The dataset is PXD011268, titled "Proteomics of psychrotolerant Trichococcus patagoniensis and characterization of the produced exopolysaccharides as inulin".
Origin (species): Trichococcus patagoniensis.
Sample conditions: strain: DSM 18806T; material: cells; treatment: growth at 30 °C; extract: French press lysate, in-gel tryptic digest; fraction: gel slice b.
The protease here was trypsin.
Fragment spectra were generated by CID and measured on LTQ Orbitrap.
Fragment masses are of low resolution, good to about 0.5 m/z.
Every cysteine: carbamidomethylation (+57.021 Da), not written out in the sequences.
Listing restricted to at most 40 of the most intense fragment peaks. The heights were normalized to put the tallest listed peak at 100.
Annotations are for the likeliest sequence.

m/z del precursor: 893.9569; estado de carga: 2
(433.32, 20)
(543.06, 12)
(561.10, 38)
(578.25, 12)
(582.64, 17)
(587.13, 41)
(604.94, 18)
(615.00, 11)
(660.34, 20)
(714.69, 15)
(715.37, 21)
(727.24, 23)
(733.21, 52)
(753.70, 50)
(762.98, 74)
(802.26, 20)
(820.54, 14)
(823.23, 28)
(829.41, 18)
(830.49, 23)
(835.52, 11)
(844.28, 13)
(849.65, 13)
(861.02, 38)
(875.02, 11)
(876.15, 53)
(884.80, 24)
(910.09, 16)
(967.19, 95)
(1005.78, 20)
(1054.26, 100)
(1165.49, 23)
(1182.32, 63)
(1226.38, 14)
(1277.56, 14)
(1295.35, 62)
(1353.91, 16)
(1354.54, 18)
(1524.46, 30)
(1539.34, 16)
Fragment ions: 561.10 -> y5, 660.34 -> y6, 823.23 -> y7, 910.09 -> y8, 967.19 -> y9, 1054.26 -> y10, 1182.32 -> y11, 1295.35 -> y12, 727.24 -> y14++, 1524.46 -> y15, 762.98 -> y15++, 844.28 -> y16++, 604.94 -> b6, 733.21 -> b7, 1226.38 -> b12, 1354.54 -> b13, 1539.34 -> b15, 543.06 -> y5-H2O, 582.64 -> y11-H2O++, 587.13 -> b6-H2O, 802.26 -> b8-H2O, 884.80 -> prec-H2O++
Proposed sequence: VYAGTLQSGSYVQNATK
Certainty: secure, 99%
Not ruled out: -
Error: +5.3 ppm
Intensity explained: 67%
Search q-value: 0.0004
Taxon: Trichococcus patagoniensis